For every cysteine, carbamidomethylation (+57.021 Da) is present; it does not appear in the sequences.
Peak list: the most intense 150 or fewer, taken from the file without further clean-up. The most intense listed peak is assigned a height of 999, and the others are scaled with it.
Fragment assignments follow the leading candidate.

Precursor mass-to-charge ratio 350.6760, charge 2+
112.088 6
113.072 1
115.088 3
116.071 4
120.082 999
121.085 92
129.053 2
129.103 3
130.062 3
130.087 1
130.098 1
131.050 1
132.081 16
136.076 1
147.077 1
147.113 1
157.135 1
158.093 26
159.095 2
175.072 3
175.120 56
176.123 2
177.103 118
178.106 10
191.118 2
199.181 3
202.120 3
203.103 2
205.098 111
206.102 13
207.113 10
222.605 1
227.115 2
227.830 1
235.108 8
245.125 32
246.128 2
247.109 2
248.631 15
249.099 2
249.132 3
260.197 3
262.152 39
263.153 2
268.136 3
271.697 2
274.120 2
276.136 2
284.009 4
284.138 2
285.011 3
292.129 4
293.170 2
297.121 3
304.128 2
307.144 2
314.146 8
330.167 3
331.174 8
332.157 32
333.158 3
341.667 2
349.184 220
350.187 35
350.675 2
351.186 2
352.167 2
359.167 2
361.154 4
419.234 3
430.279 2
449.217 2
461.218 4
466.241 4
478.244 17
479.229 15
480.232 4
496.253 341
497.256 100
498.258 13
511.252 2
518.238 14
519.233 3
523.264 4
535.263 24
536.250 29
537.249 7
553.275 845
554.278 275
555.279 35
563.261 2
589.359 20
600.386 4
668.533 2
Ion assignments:
* 175.120 = y1
* 262.152 = y2
* 496.253 = y4
* 248.631 = y4(2+)
* 553.275 = y5
* 205.098 = b2
* 158.093 = y1-NH3
* 245.125 = y2-NH3
* 331.174 = y3-H2O
* 332.157 = y3-NH3
* 478.244 = y4-H2O
* 479.229 = y4-NH3
* 535.263 = y5-H2O
* 536.250 = y5-NH3
* 268.136 = y5-H2O(2+)
* 177.103 = a2
* 341.667 = p-H2O(2+)
* 350.675 = p(2+)
* 147.077 = SS-CO internal
* 175.072 = SS internal
* 207.113 = FS-CO internal
* 235.108 = FS internal
* 274.120 = GFS-H2O internal
* 292.129 = GFS internal
* 112.088 = imm(R-NH3)
* 120.082 = imm(F)
* 121.085 = imm(F) 13C
* 159.095 = y1-NH3 13C
* 176.123 = y1 13C
* 178.106 = a2 13C
* 206.102 = b2 13C
* 246.128 = y2-NH3 13C
* 249.132 = y4(2+) 13C
* 263.153 = y2 13C
* 333.158 = y3-NH3 13C
* 480.232 = y4-NH3 13C
* 497.256 = y4 13C
* 498.258 = y4 13C2
* 537.249 = y5-NH3 13C
* 554.278 = y5 13C
* 555.279 = y5 13C2
Candidates, best first:
1. FGFSSR [very likely]
PTMs: none; Theoretical neutral mass: 699.3340 Da; Mass error: +4.9 ppm; Share of listed intensity explained: 89%; Backbone bonds with an ion: 4 of 5; Protein's organism: Homo sapiens

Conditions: Sample from Homo sapiens. Enzymatic digestion was performed using trypsin. Ions fragmented via HCD.